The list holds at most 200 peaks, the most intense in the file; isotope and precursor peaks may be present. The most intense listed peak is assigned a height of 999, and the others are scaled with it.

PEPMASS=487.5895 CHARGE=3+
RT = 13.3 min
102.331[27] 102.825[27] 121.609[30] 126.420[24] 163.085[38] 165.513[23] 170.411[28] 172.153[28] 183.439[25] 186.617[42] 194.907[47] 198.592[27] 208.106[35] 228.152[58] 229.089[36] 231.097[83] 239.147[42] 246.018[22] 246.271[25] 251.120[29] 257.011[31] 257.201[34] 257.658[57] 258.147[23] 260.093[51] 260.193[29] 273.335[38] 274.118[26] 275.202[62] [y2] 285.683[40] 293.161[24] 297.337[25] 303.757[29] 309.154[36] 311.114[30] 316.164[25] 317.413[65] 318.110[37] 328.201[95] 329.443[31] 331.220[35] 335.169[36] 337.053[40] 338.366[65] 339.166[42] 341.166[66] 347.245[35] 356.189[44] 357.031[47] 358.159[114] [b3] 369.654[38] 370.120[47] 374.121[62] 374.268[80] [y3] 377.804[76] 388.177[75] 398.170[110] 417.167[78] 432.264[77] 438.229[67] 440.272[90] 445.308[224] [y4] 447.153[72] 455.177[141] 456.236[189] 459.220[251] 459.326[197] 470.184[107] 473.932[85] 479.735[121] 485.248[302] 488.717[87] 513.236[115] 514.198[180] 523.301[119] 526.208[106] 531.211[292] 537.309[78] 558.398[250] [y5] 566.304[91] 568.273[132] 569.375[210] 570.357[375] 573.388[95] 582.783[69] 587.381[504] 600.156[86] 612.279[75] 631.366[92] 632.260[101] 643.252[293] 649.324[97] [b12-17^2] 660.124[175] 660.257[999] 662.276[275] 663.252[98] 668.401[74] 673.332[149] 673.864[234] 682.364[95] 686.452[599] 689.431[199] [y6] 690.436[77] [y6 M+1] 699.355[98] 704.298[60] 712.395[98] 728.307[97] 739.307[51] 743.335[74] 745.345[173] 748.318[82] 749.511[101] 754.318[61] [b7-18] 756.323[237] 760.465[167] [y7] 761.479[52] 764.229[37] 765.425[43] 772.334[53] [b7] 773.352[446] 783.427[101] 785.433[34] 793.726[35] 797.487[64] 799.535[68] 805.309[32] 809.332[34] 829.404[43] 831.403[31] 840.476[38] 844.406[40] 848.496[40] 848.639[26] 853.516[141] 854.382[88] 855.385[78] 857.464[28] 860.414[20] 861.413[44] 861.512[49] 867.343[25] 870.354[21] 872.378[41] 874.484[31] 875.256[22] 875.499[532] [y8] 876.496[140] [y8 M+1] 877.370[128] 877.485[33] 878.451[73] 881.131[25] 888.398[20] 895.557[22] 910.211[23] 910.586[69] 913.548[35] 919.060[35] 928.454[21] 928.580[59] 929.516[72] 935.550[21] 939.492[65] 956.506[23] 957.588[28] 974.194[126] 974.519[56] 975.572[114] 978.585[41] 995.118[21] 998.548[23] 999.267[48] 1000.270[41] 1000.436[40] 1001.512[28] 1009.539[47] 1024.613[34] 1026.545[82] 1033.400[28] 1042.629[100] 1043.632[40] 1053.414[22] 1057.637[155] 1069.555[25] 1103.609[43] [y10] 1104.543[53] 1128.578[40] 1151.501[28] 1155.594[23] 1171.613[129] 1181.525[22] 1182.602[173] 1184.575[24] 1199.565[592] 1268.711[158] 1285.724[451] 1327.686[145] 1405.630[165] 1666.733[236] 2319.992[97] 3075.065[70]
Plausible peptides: {"VEEEVDAMLAVKK": "90%"}
Modifications: none
Calculated mass: 1459.7592 Da
Precursor mass error: -8.6 ppm
Bonds covered: 8 of 12
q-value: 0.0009
Protein: Synaptotagmin-1 (Syt1, P46096)
Observed mass: 1459.747 Da
Stretches of unproven order: V1-E3, E4-V5

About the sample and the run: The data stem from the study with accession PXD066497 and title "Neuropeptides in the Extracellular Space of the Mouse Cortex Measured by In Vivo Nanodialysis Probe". Organism: Mus musculus. No protease was used to prepare these peptides. The spectra were recorded on timsTOF Pro.